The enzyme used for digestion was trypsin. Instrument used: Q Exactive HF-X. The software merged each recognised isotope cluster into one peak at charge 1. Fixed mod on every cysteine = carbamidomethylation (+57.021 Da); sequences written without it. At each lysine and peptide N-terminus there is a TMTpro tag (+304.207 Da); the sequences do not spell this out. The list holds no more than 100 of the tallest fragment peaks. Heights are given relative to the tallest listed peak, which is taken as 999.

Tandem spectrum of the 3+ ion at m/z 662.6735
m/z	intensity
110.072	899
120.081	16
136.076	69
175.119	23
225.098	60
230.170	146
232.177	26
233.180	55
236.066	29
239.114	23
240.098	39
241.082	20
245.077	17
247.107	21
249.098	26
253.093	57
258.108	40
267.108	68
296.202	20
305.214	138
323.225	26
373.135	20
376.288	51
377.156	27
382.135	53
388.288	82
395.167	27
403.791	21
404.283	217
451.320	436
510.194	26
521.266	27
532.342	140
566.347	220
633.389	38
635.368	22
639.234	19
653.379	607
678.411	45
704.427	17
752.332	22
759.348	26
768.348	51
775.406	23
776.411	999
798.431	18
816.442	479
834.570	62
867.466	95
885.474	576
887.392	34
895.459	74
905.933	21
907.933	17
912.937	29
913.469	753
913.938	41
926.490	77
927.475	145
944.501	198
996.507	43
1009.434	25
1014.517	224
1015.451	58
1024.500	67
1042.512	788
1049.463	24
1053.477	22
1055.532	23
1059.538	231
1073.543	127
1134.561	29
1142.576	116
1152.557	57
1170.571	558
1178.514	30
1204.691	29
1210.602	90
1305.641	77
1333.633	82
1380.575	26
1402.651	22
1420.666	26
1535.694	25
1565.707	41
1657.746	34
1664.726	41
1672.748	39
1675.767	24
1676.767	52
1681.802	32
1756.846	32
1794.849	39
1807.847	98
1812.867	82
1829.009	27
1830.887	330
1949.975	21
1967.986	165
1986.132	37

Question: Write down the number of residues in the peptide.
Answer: Its length is 11 residues.

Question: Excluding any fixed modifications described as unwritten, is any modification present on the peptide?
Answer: No, there is none to report.

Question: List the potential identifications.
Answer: VQEDHEQYSDK, probability 99%

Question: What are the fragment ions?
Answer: 110.072 Imm-H, 136.076 Imm-Y, 225.098 DH-CO internal, 239.114 HE-CO internal, 240.098 QE-H2O internal, 245.077 ED internal, 249.098 HE-H2O internal, 253.093 DH internal, 258.108 QE internal, 267.108 HE internal, 305.214 intact tag, 373.135 QED internal, 376.288 a(1), 377.156 HEQ-H2O internal, 382.135 EDH internal, 395.167 HEQ internal, 404.283 b(1), 451.320 y(1), 510.194 QEDH internal, 532.342 b(2), 566.347 y(2), 633.389 a(3), 635.368 y(3)-H2O, 653.379 y(3), 759.348 b(10)-H2O²⁺, 768.348 b(10)²⁺, 776.411 b(4), 798.431 y(4)-H2O, 816.442 y(4), 885.474 a(5), 895.459 b(5)-H2O, 913.469 b(5), 926.490 y(5)-H2O, 927.475 y(5)-NH3, 944.501 y(5), 1014.517 a(6), 1024.500 b(6)-H2O, 1042.512 b(6), 1055.532 y(6)-H2O, 1073.543 y(6), 1142.576 a(7), 1152.557 b(7)-H2O, 1170.571 b(7), 1210.602 y(7), 1305.641 a(8), 1333.633 b(8), 1402.651 b(9)-H2O, 1420.666 b(9), 1535.694 b(10), 1565.707 y(10)-NH3

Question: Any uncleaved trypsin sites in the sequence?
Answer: None present.

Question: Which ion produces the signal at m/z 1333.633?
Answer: The peak at m/z 1333.633 is assigned to b(8), which represents the first 8 residues (VQEDHEQY), charge 1+.

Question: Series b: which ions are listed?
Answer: b1, b2, b4, b5, b6, b7, b8, b9 and b10.

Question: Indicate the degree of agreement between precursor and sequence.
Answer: The calculated m/z equals 662.6735; accordingly, the error equals 0.0 ppm.